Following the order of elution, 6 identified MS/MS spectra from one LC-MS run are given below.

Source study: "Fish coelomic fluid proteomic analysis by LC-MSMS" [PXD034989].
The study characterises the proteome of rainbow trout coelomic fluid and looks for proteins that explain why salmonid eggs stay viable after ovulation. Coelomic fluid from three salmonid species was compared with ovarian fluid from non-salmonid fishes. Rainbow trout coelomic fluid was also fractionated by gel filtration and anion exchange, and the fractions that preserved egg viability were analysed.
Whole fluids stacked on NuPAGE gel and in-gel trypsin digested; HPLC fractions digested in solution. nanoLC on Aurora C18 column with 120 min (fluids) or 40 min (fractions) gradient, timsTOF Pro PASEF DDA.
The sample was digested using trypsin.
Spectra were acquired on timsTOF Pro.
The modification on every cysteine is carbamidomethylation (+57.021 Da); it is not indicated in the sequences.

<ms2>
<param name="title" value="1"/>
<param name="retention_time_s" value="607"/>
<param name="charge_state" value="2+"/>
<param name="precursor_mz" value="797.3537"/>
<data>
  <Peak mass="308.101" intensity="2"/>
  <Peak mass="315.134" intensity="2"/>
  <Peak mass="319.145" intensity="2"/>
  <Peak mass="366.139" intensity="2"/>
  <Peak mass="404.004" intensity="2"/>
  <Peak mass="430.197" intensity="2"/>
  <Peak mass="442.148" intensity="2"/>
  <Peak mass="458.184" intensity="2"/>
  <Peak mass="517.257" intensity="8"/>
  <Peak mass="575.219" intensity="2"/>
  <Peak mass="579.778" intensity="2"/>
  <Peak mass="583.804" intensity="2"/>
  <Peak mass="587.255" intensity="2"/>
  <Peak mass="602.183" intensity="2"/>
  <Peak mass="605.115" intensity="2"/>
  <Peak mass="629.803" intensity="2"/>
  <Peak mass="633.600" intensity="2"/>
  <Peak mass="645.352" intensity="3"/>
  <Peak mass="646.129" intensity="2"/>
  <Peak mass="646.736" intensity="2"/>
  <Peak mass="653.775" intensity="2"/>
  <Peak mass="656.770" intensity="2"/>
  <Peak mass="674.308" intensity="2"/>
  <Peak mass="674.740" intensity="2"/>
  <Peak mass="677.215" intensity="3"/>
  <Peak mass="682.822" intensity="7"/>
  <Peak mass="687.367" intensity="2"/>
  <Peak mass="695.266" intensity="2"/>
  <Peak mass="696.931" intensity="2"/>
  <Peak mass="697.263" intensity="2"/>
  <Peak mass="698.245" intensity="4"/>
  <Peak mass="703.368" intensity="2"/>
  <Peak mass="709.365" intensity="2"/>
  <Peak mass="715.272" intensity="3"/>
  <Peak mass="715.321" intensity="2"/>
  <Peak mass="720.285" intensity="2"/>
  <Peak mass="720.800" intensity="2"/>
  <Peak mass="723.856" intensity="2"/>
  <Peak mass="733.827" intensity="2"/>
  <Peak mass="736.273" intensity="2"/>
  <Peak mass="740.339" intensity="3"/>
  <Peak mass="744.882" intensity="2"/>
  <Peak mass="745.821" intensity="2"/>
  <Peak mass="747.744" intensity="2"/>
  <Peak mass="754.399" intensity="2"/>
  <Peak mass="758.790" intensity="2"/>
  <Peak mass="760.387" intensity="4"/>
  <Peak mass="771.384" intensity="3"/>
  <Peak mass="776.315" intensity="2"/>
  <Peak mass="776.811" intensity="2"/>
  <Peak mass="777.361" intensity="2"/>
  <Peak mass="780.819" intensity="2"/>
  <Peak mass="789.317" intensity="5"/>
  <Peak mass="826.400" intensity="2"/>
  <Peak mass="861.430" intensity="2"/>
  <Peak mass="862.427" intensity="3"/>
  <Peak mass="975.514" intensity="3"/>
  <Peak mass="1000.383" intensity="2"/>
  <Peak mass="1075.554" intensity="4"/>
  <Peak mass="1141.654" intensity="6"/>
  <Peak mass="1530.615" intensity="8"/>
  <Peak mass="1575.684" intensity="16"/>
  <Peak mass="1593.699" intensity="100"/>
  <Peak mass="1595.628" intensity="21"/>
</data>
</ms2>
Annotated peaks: 517.26 (y5), 602.18 (b5-H2O), 645.35 (y6), 674.31 (y12-NH3²⁺), 682.82 (y12²⁺), 715.27 (b6-H2O), 740.34 (y13²⁺), 760.39 (y7), 861.43 (y8), 1075.55 (y10), 1593.70 (precursor)
Suggested sequence: NDCETLTDKPTDGK
Confidence: 90%
Formula: C63H104N18O28S; Monoisotopic mass: 1592.6988 Da; Precursor mass error: -3.7 ppm; Matched intensity: 47%; From protein: Complement component C9 (c9, A0A6P6K562)

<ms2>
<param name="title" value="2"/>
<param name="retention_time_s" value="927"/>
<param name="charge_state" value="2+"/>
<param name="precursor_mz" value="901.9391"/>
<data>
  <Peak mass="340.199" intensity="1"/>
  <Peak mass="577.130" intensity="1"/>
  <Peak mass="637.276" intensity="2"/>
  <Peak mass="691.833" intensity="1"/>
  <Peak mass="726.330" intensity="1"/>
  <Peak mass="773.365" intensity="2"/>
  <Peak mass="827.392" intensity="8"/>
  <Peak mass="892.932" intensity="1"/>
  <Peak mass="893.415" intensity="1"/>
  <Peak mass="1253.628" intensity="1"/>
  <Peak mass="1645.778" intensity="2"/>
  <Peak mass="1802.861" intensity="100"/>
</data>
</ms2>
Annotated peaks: 637.28 (b6), 691.83 (y12²⁺), 773.37 (y13²⁺), 827.39 (y7), 892.93 (precursor-H2O²⁺), 893.42 (precursor-NH3²⁺), 1253.63 (y11), 1802.86 (precursor)
Suggested sequence: GVTYESPNKPSNPQER
Confidence: 90%
Formula: C76H119N23O28; Monoisotopic mass: 1801.8595 Da; Precursor mass error: +2.3 ppm; Matched intensity: 96%

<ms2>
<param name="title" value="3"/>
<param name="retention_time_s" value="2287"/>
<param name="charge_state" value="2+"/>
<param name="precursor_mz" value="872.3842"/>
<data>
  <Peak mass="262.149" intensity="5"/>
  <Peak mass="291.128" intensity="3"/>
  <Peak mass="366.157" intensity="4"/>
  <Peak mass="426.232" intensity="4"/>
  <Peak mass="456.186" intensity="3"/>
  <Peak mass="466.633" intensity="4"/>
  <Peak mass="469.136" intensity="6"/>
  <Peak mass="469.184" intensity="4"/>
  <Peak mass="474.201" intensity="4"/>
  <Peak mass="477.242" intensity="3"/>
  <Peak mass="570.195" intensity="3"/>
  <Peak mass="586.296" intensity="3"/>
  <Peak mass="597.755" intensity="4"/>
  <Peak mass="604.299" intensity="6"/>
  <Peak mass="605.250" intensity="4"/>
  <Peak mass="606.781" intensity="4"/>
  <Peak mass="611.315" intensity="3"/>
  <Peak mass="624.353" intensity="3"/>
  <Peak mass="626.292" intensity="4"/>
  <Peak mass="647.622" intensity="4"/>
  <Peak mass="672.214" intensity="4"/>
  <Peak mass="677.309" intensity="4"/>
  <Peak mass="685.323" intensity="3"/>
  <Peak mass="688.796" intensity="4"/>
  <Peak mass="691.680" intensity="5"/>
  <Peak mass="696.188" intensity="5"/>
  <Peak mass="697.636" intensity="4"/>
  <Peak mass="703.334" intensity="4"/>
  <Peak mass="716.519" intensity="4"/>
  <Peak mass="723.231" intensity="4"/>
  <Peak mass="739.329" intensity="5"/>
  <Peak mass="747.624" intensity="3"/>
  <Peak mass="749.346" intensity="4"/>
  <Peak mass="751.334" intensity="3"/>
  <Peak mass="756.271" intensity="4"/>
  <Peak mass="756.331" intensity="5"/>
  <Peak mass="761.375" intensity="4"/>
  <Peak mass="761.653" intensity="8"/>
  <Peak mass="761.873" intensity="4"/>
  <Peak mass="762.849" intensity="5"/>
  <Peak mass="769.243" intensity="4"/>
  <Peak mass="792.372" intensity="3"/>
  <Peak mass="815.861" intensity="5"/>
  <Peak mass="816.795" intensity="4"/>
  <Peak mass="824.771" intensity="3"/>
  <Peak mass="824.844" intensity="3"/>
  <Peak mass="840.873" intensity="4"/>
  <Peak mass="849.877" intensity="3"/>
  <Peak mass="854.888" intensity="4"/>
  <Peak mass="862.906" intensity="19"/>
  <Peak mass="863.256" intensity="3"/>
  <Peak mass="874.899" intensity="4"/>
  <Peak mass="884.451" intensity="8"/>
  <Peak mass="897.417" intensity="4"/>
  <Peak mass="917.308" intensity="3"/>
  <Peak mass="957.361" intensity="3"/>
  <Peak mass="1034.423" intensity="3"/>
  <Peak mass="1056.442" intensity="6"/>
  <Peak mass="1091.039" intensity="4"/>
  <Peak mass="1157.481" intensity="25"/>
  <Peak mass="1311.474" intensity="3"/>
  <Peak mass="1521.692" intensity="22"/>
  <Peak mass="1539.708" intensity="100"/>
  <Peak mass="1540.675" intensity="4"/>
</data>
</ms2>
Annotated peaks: 262.15 (y2), 456.19 (b5-H2O), 474.20 (b5), 586.30 (y5-H2O), 604.30 (y5), 677.31 (y11-H2O²⁺), 749.35 (y6-H2O), 1056.44 (y8), 1157.48 (y9), 1521.69 (y13-H2O), 1539.71 (y13)
Suggested sequence: GM(+15.99)PATLTCEYQVDSR
Confidence: 90%
Formula: C71H114N20O27S2; Monoisotopic mass: 1742.7604 Da; Precursor mass error: -3.7 ppm; Matched intensity: 45%; From protein: Neural cell adhesion molecule L1 (LOC113065522, A0A6P6M7E3)

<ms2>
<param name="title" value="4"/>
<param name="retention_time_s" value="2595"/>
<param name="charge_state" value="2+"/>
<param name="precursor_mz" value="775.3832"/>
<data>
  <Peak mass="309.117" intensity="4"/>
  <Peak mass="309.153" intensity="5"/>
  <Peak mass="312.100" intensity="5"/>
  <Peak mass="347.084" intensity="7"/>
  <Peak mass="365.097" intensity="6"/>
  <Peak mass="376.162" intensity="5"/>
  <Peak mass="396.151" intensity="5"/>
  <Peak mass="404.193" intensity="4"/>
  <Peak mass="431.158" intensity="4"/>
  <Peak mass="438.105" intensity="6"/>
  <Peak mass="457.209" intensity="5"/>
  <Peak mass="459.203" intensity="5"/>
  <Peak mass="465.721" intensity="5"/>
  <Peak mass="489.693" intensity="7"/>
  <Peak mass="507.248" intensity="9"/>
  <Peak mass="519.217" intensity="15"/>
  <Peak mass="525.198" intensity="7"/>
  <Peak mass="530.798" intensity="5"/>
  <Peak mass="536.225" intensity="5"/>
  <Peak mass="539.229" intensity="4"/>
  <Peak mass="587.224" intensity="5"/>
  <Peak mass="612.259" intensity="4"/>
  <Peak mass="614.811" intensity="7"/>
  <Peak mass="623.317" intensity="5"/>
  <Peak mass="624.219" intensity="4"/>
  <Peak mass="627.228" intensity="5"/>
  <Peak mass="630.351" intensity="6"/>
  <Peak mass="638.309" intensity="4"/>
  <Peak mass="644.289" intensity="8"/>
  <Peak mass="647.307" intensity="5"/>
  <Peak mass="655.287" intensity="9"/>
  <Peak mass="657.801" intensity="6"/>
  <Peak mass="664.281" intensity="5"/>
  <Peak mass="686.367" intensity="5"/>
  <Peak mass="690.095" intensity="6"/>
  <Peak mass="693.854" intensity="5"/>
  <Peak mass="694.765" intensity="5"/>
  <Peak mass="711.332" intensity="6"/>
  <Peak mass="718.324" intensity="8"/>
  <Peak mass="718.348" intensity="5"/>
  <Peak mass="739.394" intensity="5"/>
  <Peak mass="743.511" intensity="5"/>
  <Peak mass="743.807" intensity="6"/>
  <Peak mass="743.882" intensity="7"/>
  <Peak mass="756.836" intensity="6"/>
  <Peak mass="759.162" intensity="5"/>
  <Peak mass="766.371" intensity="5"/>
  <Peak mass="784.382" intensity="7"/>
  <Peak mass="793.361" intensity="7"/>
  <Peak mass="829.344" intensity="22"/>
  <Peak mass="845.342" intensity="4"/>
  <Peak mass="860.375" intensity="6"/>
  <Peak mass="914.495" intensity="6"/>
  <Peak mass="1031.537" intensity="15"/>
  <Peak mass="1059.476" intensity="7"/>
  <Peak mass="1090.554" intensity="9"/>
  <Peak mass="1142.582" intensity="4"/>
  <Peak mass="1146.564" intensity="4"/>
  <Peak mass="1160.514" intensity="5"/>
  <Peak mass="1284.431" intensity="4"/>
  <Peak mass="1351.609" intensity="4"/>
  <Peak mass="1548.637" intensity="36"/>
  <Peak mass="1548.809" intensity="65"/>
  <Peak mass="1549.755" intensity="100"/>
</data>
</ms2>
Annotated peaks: 404.19 (b3), 519.22 (b4), 647.31 (y11²⁺), 711.33 (y12²⁺), 766.37 (precursor-H2O²⁺), 1031.54 (y9), 1146.56 (y10), 1549.76 (precursor)
Suggested sequence: KQM(+15.99)DPLAEELMTK
Confidence: 90%
Formula: C65H112N16O23S2; Monoisotopic mass: 1548.7528 Da; Precursor mass error: -0.6 ppm; Matched intensity: 27%

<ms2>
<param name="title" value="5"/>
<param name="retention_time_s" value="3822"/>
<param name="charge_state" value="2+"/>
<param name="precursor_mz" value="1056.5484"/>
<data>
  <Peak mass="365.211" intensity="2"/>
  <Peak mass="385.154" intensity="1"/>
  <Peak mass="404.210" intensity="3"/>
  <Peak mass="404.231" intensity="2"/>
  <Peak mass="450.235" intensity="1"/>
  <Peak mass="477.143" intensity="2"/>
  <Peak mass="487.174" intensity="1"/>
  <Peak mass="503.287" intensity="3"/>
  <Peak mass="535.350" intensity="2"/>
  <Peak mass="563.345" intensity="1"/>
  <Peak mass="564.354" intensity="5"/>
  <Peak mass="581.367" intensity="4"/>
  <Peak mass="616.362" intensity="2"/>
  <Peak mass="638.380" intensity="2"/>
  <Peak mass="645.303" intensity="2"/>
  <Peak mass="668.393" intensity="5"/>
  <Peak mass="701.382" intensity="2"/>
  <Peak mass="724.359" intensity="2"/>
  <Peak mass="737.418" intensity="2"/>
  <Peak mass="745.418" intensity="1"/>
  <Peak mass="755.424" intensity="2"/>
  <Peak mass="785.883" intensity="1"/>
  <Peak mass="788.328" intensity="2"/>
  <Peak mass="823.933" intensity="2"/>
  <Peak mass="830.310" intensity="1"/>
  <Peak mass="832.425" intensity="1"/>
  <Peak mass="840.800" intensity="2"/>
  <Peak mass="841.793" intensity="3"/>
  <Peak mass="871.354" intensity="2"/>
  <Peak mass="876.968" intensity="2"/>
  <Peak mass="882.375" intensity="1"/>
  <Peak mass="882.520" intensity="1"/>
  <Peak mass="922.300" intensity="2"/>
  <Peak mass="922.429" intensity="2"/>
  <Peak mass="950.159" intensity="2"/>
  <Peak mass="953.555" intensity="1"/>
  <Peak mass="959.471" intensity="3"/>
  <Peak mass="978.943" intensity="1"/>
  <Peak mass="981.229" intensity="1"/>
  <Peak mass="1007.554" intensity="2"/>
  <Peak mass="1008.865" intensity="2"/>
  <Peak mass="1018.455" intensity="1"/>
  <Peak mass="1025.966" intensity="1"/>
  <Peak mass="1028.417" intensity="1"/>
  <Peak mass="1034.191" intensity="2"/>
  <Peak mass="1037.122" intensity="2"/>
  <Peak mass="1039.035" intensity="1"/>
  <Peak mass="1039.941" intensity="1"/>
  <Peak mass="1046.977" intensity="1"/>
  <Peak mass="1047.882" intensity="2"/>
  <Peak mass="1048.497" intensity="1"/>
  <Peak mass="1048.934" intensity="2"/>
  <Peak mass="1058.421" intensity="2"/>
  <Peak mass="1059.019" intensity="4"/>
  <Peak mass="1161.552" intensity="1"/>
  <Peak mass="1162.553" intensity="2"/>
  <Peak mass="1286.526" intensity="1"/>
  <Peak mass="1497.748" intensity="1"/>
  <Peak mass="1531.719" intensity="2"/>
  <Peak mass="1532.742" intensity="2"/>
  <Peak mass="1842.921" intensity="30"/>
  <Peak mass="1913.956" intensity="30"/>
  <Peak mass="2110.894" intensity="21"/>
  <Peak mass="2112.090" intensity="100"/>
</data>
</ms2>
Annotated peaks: 404.21 (y4), 503.29 (y5), 563.35 (b6-H2O), 581.37 (b6), 616.36 (y6), 668.39 (b7), 737.42 (b8-H2O), 755.42 (b8), 1161.55 (y10), 1531.72 (y14), 1842.92 (y17), 1913.96 (y18), 2112.09 (precursor)
Suggested sequence: VVAPTISSPVCQEQLVEAGK
Confidence: 90%
Formula: C91H154N24O31S; Monoisotopic mass: 2111.0933 Da; Precursor mass error: -5.2 ppm; Matched intensity: 63%

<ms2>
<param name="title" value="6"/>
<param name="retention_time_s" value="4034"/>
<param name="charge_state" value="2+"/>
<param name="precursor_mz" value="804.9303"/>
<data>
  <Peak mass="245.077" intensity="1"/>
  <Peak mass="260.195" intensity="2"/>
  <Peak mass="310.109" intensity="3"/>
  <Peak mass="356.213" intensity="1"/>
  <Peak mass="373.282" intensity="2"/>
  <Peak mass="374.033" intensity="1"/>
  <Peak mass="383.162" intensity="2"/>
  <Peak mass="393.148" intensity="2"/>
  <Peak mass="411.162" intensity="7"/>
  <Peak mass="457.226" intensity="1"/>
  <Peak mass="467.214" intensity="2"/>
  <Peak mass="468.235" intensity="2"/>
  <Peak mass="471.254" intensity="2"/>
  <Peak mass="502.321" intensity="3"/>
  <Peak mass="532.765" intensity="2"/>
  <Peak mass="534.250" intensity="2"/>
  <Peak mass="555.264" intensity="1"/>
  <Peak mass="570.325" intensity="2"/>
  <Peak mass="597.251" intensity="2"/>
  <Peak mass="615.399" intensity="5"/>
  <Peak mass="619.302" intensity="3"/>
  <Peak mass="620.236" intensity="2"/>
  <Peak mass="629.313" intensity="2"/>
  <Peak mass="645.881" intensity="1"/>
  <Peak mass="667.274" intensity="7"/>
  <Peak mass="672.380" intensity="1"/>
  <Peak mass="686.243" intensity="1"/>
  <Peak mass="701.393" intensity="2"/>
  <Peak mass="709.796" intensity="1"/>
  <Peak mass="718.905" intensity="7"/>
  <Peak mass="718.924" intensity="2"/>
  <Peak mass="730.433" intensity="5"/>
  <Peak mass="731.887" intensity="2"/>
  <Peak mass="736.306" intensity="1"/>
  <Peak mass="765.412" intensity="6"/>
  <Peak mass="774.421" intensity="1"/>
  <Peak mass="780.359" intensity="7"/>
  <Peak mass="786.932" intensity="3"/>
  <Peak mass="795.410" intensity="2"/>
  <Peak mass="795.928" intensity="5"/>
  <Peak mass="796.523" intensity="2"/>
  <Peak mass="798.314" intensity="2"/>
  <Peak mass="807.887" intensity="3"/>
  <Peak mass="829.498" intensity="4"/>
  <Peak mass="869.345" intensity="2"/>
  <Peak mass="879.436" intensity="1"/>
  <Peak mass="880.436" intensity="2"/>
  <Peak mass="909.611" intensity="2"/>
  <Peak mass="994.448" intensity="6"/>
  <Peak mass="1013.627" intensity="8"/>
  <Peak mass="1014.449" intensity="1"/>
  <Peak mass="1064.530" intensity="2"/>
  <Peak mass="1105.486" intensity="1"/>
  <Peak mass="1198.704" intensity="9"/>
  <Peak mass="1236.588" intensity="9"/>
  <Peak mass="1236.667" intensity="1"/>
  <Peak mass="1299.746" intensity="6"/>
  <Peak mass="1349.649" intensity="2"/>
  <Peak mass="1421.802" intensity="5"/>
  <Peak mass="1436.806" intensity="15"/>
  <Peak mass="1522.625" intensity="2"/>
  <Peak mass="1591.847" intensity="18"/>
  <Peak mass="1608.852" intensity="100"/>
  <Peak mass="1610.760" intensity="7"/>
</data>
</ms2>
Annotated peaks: 260.20 (y2), 310.11 (b3), 373.28 (y3), 393.15 (b4-H2O), 411.16 (b4), 457.23 (int(VDLE)), 502.32 (y4), 615.40 (y5), 667.27 (b7), 718.91 (y13²⁺), 730.43 (y6), 731.89 (b14²⁺), 780.36 (b8), 795.93 (precursor-H2O²⁺), 829.50 (y7), 879.44 (b9), 994.45 (b10), 1013.63 (y9), 1198.70 (y11), 1236.59 (b12), 1299.75 (y12), 1349.65 (b13), 1436.81 (y13), 1608.85 (precursor)
Suggested sequence: GDHTGQAIVDLELLK
Confidence: 99%
Formula: C70H117N19O24; Monoisotopic mass: 1607.8519 Da; Precursor mass error: -3.6 ppm; Matched intensity: 68%; From protein: LOW QUALITY PROTEIN: apolipoprotein Bb, tandem duplicate 1 (apobb.1, A0A6P6RLQ1)